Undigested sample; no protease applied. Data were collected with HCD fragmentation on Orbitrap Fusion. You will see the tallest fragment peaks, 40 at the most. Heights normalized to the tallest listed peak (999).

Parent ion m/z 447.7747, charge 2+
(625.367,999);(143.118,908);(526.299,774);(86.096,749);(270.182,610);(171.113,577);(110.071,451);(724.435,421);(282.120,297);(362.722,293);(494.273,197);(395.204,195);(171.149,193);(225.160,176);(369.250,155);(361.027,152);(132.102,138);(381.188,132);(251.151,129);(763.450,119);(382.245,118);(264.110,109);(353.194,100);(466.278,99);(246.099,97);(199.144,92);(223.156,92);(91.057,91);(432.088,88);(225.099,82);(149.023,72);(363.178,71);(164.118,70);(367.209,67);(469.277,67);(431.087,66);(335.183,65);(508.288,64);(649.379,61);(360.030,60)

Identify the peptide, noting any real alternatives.
1. GLVVGSHLL - confident, 99%

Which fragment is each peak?
86.096 imm L/I | 110.071 imm H | 132.102 y1 | 143.118 a2 | 171.113 b2 | 171.149 VV-28 internal | 199.144 VV internal | 223.156 HL-28 internal | 225.099 SH internal | 251.151 HL internal | 264.110 GSH-18 internal | 270.182 b3 | 282.120 GSH internal | 362.722 y7(2+) | 369.250 b4 | 381.188 VGSH internal | 382.245 y3 | 395.204 GSHL internal | 469.277 y4 | 508.288 y5-18 | 526.299 y5 | 625.367 y6 | 724.435 y7 | 763.450 b8